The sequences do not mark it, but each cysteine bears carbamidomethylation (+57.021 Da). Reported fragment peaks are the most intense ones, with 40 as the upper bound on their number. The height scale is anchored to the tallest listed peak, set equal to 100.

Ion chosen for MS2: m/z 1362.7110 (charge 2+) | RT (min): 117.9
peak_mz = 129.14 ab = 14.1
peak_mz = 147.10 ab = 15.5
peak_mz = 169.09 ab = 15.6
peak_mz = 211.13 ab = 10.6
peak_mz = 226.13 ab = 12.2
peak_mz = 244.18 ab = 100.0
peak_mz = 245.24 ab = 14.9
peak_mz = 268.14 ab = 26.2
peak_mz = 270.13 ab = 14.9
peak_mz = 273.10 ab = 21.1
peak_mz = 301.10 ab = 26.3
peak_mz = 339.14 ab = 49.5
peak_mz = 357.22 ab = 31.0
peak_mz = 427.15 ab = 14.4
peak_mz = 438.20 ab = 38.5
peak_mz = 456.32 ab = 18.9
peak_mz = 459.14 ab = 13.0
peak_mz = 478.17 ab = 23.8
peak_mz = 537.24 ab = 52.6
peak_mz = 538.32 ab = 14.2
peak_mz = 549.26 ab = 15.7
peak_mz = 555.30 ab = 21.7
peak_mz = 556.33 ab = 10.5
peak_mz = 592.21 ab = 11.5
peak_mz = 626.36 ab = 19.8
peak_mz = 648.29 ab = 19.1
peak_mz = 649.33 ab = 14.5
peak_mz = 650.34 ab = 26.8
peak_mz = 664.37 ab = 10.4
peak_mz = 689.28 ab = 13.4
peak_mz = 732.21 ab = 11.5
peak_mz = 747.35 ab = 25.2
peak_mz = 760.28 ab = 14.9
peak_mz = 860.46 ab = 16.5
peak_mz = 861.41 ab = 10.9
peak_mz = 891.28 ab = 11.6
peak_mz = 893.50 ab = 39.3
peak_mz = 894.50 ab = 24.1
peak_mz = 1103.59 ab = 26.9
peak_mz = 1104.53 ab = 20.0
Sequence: NWSGFGGALDMLEENPLPAVAVVIPK
Match probability: 90%
Calculated monoisotopic mass: 2723.3993 Da | Mass error: +3.0 ppm | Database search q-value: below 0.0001 | Stretches of unproven order: N1-W2, S3-F5, G6-D10, M11-N15, P16-L17, P18-V20
Explained peaks:
m/z 147.10: y1
m/z 244.18: y2
m/z 357.22: y3
m/z 456.32: y4
m/z 555.30: y5
m/z 626.36: y6
m/z 893.50: y9
m/z 1103.59: y11
m/z 860.46: y16^2
m/z 301.10: b2
m/z 592.21: b5
m/z 129.14: y1-H2O
m/z 226.13: y2-H2O
m/z 339.14: y3-H2O
m/z 438.20: y4-H2O
m/z 537.24: y5-H2O
m/z 427.15: b4-H2O
m/z 689.28: b7-NH3
m/z 760.28: b8-NH3
m/z 273.10: a2
m/z 556.33: y5 13C
m/z 894.50: y9 13C
m/z 1104.53: y11 13C

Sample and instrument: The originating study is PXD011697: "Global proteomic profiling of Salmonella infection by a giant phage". The biological material was derived from Salmonella phage SPN3US. Conditions of this sample: material: cells; medium: M9CA medium with glucose. The digest was prepared with trypsin. Instrument: Orbitrap Fusion Lumos. The fragment scans are low resolution (about ±0.5 m/z).